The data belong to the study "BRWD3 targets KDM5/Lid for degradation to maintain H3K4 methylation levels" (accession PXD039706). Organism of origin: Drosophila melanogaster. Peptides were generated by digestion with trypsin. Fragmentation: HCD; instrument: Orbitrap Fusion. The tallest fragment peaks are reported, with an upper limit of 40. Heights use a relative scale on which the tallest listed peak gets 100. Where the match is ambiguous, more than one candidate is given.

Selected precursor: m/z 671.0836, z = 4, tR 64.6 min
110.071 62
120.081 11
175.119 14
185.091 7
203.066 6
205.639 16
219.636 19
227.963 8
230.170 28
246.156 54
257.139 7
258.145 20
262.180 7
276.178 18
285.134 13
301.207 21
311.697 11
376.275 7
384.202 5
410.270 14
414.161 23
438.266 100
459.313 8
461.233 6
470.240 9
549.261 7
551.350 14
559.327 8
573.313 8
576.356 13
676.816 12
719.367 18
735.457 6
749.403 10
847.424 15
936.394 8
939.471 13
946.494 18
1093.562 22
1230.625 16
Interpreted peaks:
175.119  y1
246.156  y2
549.261  y5
719.367  y7
847.424  y8
946.494  y9
1093.562  y10
1230.625  y11
301.207  b1
438.266  b2
219.636  b2^2
551.350  b3
276.178  b3^2
311.697  b4^2
939.471  b7
470.240  b7^2
676.816  b11^2
461.233  b7-H2O^2
410.270  a2
185.091  internal PS
203.066  internal SD
257.139  internal HF-CO
285.134  internal HF
384.202  internal VHF
414.161  internal DPSN
110.071  immonium H
120.081  immonium F
230.170  intact tag
Leading candidate: (+229.16)-AHLASDDPSNDVHFVQGLTSDAR
Assignment confidence: 0.99
Modified residues: a TMT 6/10/11-plex tag on the N-terminus | Calculated mass: 2680.3044 Da | Source protein: Protein outspread (osp, Q27421) | Protein's organism: Drosophila melanogaster